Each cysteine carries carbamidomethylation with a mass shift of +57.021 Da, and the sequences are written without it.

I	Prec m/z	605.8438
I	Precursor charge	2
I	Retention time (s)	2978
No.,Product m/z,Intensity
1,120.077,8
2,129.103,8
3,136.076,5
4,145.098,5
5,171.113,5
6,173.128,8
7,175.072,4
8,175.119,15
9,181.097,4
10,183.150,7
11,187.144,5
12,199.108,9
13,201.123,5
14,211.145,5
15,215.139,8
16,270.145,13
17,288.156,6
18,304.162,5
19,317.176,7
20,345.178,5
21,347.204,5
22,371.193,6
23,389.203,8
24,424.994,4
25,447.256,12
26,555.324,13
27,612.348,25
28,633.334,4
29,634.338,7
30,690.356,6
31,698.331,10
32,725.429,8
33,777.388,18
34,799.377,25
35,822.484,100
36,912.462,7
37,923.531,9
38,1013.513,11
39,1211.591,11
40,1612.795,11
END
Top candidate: SSLTPLGPPVSR (99%)
Modified residues: none
Chemical formula: C53H91N15O17
Mass error: +1.1 ppm
Explained intensity: 60%
Cleavages seen: 7 of 11
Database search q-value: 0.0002
Protein: Ras-related protein Rab-36 (RAB36, O95755)
Precursor neutral mass: 1209.673 Da
Order taken from the database: P8-S11
Peak labels:
175.119	y1 +R
555.324	y5
612.348	y6 +G
725.429	y7 +L
822.484	y8 +P
923.531	y9 +T
175.072	b2 +SS
288.156	b3 +L
389.203	b4 +T
270.145	b3-H2O
371.193	b4-H2O
171.113	internal LG
173.128	internal SL-CO
181.097	internal TP-H2O
183.150	internal PL-CO
187.144	internal LT-CO
199.108	internal TP
201.123	internal SL
211.145	internal PL
215.139	internal LT

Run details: The study's record names Homo sapiens and Mus musculus. Proteolytic enzyme: trypsin. Which instrument? Q Exactive.